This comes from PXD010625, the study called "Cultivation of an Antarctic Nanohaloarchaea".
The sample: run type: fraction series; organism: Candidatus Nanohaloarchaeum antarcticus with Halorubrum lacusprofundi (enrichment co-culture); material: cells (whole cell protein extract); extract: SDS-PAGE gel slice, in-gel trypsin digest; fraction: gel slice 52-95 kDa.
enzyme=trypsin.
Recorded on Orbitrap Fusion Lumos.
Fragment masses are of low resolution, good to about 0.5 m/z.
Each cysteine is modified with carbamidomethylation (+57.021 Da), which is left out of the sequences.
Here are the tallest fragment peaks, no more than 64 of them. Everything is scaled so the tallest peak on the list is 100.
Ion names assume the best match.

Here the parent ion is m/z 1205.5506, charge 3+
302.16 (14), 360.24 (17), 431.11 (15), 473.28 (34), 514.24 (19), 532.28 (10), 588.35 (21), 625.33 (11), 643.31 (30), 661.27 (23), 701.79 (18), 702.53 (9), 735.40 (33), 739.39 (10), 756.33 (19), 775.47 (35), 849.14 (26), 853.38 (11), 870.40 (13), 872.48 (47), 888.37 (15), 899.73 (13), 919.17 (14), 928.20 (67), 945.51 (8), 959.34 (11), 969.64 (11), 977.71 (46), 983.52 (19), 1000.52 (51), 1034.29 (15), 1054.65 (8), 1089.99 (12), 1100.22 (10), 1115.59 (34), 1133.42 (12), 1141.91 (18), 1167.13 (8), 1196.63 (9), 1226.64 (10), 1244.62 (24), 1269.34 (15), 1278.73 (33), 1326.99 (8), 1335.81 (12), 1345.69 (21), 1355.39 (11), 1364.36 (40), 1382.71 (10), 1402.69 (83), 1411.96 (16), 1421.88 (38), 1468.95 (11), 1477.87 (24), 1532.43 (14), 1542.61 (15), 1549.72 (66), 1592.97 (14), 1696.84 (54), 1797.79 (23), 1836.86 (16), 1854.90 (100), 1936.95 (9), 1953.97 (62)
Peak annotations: y(3) +NAR at 360.24, y(4) +I at 473.28, y(5) +D at 588.35, y(6) +F at 735.40, y(7) +H at 872.48, y(8) +Q at 1000.52, y(9) +D at 1115.59, y(10) +E at 1244.62, y(11) +T at 1345.69, y(12) +G at 1402.69, y(13) +F at 1549.72, y(13)²⁺ at 775.47, y(14) +F at 1696.84, y(14)²⁺ at 849.14, y(15) +T at 1797.79, y(15)²⁺ at 899.73, y(16) +G at 1854.90, y(16)²⁺ at 928.20, y(17) +V at 1953.97, y(17)²⁺ at 977.71, y(18)²⁺ +I at 1034.29, y(20)²⁺ +SQ at 1141.91, y(24)²⁺ at 1335.81, y(25)²⁺ +G at 1364.36, y(27)²⁺ +LN at 1477.87, y(28)²⁺ +E at 1542.61, y(29)²⁺ +T at 1592.97, b(3) +SDV at 302.16, b(4) +E at 431.11, b(5) +T at 532.28, b(6) +E at 661.27, b(8) +LN at 888.37, b(9) +G at 945.51, y(8)-NH3 at 983.52, y(10)-H2O at 1226.64, y(16)-H2O at 1836.86, y(16)-H2O²⁺ at 919.17, y(17)-NH3 at 1936.95, y(23)-H2O²⁺ at 1269.34, y(25)-H2O²⁺ at 1355.39, y(27)-H2O²⁺ at 1468.95, b(5)-H2O at 514.24, b(6)-H2O at 643.31, b(7)-H2O at 756.33, b(8)-H2O at 870.40, y(12)²⁺ or b(14)-H2O²⁺ at 701.79
Ranked matches:
  SDVETELNGDGSESQIVGTFFGTEDQHFDINAR (0.90)
PTMs: none
Elemental formula: C153H228N42O60
Explained intensity: 84%
Backbone bonds with an ion: 23 of 32